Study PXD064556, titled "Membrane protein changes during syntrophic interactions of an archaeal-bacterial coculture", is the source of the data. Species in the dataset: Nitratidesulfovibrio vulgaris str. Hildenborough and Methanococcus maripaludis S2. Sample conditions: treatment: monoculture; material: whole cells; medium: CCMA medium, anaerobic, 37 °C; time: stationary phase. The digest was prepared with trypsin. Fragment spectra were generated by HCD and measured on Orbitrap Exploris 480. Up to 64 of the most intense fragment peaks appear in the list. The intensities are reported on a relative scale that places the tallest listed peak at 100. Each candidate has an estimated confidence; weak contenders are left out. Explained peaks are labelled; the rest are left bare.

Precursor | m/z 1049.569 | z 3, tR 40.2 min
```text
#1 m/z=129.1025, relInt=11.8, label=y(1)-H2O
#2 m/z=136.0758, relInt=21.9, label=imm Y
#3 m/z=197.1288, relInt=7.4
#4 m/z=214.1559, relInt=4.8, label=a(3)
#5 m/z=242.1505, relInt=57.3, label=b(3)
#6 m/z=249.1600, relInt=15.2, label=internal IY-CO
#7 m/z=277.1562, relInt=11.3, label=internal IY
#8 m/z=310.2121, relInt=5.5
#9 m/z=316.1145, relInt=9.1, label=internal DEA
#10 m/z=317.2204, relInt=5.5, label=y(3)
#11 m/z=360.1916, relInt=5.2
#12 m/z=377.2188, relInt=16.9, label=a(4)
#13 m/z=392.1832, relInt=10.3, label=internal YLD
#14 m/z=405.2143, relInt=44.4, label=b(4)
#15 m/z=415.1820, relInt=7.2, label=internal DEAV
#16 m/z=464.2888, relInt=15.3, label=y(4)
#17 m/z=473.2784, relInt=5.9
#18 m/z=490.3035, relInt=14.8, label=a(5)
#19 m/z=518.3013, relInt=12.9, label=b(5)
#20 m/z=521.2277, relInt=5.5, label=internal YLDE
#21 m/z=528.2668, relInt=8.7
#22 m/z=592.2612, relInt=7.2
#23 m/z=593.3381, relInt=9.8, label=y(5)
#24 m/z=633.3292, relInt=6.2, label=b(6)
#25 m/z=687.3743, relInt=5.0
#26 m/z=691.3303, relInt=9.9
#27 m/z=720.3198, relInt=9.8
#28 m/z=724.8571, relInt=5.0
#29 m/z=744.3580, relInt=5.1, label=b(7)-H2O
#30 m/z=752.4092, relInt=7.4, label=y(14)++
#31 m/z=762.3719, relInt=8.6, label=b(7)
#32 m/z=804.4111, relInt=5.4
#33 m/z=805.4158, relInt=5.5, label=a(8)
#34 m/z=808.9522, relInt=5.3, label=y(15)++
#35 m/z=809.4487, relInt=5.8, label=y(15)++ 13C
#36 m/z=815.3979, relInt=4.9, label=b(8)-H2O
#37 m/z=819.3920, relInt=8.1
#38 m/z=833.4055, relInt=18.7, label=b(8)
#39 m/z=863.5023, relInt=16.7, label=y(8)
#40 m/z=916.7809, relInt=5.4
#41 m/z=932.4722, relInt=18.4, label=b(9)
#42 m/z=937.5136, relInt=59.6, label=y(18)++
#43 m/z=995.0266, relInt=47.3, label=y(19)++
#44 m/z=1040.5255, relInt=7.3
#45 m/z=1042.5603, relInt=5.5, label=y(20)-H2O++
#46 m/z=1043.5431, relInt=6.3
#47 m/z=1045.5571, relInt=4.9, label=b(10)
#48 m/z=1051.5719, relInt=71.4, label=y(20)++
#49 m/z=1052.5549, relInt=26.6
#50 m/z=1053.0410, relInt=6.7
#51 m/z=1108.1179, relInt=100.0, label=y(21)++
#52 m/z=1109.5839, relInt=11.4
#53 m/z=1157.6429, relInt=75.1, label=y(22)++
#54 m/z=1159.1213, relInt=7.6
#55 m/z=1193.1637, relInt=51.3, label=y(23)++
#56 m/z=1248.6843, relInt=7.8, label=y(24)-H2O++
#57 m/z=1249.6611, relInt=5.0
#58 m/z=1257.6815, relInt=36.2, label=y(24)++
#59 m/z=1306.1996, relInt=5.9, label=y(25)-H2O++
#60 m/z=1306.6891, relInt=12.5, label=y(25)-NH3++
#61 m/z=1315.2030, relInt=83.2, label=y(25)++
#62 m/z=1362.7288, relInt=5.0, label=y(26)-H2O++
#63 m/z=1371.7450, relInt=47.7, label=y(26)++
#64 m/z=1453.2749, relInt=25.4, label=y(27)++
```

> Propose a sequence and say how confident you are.
GAIYLDEAVILDGTVITGRNPDAAKEFGLK
Chance of being right: 0.99

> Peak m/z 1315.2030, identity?
The peak at m/z 1315.2030 comes from y(25)++, that is, the last 25 residues (DEAVILDGTVITGRNPDAAKEFGLK), charge 2+.

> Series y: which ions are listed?
y3, y4, y5, y8, y14, y15, y18, y19, y20, y21, y22, y23, y24, y25, y26 and y27.

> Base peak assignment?
Peak at m/z 1108.1179, assigned y(21)++: the last 21 residues (ILDGTVITGRNPDAAKEFGLK), charge 2+.